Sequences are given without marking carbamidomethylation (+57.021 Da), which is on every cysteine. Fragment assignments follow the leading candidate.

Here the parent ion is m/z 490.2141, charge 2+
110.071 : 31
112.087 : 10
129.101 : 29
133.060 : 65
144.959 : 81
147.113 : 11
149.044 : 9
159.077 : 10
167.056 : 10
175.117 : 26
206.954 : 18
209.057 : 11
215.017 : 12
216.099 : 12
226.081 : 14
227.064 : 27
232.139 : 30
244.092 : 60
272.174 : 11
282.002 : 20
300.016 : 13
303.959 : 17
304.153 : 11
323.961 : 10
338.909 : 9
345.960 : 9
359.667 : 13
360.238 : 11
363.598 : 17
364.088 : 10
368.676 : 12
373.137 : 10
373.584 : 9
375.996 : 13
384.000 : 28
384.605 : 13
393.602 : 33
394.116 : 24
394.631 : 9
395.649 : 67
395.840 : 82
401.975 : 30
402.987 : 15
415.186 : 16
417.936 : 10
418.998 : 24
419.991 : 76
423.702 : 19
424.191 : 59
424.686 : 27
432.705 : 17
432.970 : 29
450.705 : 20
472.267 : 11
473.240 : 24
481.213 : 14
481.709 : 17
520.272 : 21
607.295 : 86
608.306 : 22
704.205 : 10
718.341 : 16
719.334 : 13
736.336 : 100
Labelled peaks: y1+ (175.117); y2+ (232.139); y3+ (360.238); y4+ (520.272); y5+ (607.295); y5++ (304.153); y6+ (736.336); y6++ (368.676); y7++ (432.705); b2+ (244.092); b3+ (373.137); y6-H2O+ (718.341); y6-H2O++ (359.667); y7-H2O++ (423.702); y7-NH3++ (424.191); b2-H2O+ (226.081); b2-NH3+ (227.064); a2+ (216.099); precursor-H2O++ (481.213); precursor-NH3++ (481.709); immonium R-NH3 (112.087)
Possible sequences: {"DQESCKGR": 0.99}
Theoretical neutral mass: 978.4189 Da; Precursor error: -5.4 ppm; Bond coverage: 7 of 7; From protein: Vitronectin (VTN, P04004); Taxon: Homo sapiens; Neutral mass: 978.414 Da; Peptide ends: one end was not made by the enzyme

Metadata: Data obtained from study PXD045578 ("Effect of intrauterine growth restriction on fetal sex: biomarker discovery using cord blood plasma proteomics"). Sample: Homo sapiens. The study compares cord blood plasma proteomes of neonates with intrauterine growth restriction (IUGR) against appropriate-for-gestational-age (AGA) neonates. It looks for protein changes and cardiometabolic risk markers. Conditions of this sample: material: cord blood plasma. Protein digestion was performed with trypsin. Run on Orbitrap Fusion Lumos, fragmented with HCD.